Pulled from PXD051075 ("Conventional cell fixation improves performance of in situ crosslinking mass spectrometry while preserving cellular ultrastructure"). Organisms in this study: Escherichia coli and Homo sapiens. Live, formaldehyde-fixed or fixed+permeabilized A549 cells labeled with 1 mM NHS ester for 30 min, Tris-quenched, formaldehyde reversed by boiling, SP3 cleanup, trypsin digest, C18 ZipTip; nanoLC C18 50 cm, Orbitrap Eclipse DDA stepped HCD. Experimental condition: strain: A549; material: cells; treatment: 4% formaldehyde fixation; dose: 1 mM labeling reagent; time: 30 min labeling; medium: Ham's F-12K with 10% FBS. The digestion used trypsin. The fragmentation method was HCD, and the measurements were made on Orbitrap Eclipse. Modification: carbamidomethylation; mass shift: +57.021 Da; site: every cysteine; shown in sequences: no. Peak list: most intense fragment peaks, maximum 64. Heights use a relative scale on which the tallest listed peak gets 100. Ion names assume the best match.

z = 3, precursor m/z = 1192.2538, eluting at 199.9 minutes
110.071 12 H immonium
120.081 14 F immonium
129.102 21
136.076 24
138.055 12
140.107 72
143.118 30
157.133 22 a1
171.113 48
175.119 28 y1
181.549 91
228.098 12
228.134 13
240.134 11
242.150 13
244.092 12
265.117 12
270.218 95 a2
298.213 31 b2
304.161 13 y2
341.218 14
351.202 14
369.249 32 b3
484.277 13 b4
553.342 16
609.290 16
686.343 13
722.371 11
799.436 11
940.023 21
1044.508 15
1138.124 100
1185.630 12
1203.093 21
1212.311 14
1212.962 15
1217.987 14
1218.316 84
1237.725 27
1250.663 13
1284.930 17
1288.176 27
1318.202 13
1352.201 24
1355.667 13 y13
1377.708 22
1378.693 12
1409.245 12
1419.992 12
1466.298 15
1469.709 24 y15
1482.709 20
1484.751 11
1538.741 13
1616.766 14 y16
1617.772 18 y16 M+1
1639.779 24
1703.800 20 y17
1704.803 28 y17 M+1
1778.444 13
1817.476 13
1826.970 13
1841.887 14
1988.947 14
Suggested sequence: K(prop)LADQCTGLQGFLVFHSFGGGTGSGFTSLLMER
Chance of being right: 40%
Other possibilities: none close